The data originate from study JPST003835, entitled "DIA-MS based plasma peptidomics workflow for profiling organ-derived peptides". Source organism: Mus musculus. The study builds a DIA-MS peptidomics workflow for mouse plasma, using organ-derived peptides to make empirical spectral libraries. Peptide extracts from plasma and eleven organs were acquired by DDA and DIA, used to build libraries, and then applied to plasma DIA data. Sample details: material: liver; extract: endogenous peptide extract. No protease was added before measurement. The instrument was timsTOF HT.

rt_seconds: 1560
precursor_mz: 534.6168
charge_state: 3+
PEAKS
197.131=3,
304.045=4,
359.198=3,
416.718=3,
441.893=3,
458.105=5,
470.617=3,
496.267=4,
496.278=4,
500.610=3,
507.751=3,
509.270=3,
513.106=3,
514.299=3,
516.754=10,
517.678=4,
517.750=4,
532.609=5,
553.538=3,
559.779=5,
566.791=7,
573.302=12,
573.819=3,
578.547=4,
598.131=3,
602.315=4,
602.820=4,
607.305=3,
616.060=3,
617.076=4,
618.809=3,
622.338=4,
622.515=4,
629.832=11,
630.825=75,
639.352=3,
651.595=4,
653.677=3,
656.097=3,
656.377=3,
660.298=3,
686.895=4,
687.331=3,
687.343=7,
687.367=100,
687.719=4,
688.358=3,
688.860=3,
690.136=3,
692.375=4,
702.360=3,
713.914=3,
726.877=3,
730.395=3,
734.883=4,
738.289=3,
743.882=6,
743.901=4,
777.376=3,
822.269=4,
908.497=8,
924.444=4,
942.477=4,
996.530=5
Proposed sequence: DLLGAHSHSARVELP
How sure: near certain, 99%
Modifications: none
Elemental formula: C69H112N22O22
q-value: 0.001
Protein: 2-oxo-4-hydroxy-4-carboxy-5-ureidoimidazoline decarboxylase (Urad, Q283N4)
Protein positions: 164-178
Neutral mass: 1600.829 Da
Residues the ladder does not order: H6-S7, H8-R11, V12-E13
What each peak is: 496.278 = y14^3; 566.791 = y10^2; 573.302 = b11^2; 602.315 = y11^2; 602.820 = y11^2 isotope; 630.825 = y12^2; 687.343 = b13^2; 687.367 = y13^2; 734.883 = b14-18^2; 743.901 = b14^2; 908.497 = y8